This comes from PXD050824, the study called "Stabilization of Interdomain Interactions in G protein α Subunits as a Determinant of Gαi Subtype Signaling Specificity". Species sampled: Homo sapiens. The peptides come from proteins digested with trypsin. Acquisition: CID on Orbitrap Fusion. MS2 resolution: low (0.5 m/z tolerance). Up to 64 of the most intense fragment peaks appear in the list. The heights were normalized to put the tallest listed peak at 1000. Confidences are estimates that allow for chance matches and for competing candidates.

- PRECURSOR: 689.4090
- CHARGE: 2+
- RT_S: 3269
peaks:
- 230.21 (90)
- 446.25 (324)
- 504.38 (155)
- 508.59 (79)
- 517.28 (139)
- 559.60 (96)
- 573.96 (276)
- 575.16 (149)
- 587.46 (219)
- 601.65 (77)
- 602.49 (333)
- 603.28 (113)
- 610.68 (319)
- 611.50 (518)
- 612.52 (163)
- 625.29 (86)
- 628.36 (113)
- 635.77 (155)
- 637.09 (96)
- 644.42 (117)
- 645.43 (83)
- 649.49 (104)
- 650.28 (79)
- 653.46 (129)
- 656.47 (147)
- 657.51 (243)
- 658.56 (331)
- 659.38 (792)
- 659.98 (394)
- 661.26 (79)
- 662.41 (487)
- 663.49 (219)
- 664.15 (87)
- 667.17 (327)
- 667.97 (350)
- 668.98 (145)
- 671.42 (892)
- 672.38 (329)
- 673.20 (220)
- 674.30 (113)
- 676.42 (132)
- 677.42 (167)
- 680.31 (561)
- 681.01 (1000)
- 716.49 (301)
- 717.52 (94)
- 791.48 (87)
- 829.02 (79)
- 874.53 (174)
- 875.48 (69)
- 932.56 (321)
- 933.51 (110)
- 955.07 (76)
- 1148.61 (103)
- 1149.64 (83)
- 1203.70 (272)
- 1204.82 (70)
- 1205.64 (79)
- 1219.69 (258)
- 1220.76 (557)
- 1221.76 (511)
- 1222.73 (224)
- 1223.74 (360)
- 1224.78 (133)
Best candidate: (+229.16)-K(+229.16)ESETLGR - 0.99
Elemental formula: C53[13C]8H106N14[15N]2O19
Mass error: +0.4 ppm
Share of listed intensity explained: 25%
Bond coverage: 6 of 7
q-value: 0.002
From protein: Rho GTPase-activating protein 21 (ARHGAP21, Q5T5U3)
Observed mass: 1376.803 Da
What each peak is:
mz,ion
446.25,y4
517.28,b5²⁺
573.96,b6²⁺
587.46,b1
602.49,b7²⁺
662.41,y6
663.49,y6 13C
680.31,p-H2O²⁺
716.49,b2
717.52,b2 13C
791.48,y7
932.56,b4
933.51,b4 13C
1203.70,b7
1204.82,b7 13C